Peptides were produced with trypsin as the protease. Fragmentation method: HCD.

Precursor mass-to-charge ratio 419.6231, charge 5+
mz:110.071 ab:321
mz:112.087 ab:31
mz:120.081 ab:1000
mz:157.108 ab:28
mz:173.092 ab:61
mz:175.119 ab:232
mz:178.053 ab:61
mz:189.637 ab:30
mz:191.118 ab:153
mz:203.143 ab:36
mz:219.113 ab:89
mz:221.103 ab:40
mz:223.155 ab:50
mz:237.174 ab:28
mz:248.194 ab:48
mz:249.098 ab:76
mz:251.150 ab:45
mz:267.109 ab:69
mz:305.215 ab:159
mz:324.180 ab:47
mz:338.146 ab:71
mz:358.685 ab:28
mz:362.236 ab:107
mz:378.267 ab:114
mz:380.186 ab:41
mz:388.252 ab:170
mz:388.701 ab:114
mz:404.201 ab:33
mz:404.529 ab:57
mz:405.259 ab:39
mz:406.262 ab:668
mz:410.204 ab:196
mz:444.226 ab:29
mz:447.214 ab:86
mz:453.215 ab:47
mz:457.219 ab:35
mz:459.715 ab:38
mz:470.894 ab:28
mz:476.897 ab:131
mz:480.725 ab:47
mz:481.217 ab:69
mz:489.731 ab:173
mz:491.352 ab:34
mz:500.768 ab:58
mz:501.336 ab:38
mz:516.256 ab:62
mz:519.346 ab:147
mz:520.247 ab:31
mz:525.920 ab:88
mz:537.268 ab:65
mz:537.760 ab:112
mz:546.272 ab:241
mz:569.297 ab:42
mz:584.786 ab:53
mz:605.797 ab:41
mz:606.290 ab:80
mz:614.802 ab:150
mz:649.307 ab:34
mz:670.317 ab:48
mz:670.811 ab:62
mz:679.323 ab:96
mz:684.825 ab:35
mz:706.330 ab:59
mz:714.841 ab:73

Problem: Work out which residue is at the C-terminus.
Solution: That is arginine (R).

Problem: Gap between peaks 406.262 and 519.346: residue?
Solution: The observed gap, 113.084, agrees with the residue mass of leucine or isoleucine (L/I), 113.084.

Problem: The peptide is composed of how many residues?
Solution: 14 residues.

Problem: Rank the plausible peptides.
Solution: (tmtpro)-TIFAEHLSDEC(cam)RRR (confidence 99%)

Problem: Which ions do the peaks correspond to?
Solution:
mz,ion
110.07,H immonium
112.09,R-NH3 immonium
120.08,F immonium
157.11,y1-H2O
175.12,y1
191.12,internal-FA-CO
219.11,internal-FA
223.16,internal-HL-CO
249.10,internal-EH-H2O
251.15,internal-HL
267.11,internal-EH
305.22,tag ion
324.18,y4 2+
338.15,internal-AEH
378.27,a1
380.19,y5-NH3 2+
388.70,y5 2+
406.26,b1
410.20,y9 3+
453.22,y10 3+
476.90,y11 3+
480.73,y7-H2O 2+
481.22,y7-NH3 2+
489.73,y7 2+
491.35,a2
501.34,b2-H2O
519.35,b2
525.92,y12 3+
537.27,y8-H2O 2+
537.76,y8-NH3 2+
546.27,y8 2+
605.80,y9-H2O 2+
606.29,y9-NH3 2+
614.80,y9 2+
670.32,y10-H2O 2+
670.81,y10-NH3 2+
679.32,y10 2+
706.33,y11-NH3 2+
714.84,y11 2+

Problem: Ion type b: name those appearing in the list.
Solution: b1 and b2.

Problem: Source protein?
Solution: Large ribosomal subunit protein uL3-like (Rpl3l, E9PWZ3, Mus musculus), residues 104 to 117.

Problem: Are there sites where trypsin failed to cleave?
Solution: 2 left uncut: after R12 and R13.